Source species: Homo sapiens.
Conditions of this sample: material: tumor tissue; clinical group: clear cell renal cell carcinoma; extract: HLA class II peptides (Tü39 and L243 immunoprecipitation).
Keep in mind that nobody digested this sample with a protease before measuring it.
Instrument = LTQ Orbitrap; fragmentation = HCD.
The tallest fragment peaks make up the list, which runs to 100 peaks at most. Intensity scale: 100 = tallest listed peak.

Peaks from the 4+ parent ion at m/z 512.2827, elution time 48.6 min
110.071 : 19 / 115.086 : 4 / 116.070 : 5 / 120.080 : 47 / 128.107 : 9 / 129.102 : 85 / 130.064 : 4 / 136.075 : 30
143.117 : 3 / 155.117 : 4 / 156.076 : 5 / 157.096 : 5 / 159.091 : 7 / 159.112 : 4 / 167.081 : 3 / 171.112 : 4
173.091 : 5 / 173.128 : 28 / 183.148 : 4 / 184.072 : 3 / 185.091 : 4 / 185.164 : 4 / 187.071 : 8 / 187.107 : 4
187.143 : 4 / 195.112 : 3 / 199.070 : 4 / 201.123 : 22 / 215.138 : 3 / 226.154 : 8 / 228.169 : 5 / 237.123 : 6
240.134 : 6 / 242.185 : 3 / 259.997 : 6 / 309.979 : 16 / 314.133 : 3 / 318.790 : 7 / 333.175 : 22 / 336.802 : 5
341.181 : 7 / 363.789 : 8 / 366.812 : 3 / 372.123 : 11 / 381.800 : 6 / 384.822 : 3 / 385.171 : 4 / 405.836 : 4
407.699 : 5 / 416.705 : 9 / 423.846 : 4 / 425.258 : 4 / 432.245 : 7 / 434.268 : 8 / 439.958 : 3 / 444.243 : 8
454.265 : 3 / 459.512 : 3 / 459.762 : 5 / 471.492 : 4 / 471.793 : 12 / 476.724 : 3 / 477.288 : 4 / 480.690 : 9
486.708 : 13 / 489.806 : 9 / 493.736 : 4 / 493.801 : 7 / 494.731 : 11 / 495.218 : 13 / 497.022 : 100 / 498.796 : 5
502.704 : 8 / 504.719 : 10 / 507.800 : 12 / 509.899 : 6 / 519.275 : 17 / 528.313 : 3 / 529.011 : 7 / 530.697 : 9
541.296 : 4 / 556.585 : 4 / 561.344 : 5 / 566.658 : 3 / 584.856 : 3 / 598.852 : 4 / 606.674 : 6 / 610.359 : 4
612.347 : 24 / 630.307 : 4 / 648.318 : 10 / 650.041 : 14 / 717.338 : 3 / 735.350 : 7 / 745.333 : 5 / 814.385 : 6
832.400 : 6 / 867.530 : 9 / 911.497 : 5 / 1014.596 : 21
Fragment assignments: 120.080 (immonium F), 173.128 (a2), 201.123 (b2), 333.175 (y3), 519.275 (y5), 648.318 (y6), 416.705 (y8++), 489.806 (b9-H2O++), 444.243 (int(ESVK)), 187.071 (y2-H2O), 735.350 (y7), 432.245 (y4), 341.181 (int(PKD)), 814.385 (y8-H2O), 832.400 (y8), 407.699 (y8-H2O++), 630.307 (y6-H2O), 541.296 (b5), 598.852 (b11-H2O++), 454.265 (int(PKDI)), 314.133 (int(PSE)), 717.338 (y7-H2O)
Proposed peptide: VTPKDIKLTAFPSESVKEG
Probability: 0.90
Chemical formula: C92H152N22O30
Precursor error: -1.4 ppm
Share of listed intensity explained: 25%
Protein: Vascular cell adhesion protein 1 (VCAM1, P19320)
Location: 598-616
Organism: Homo sapiens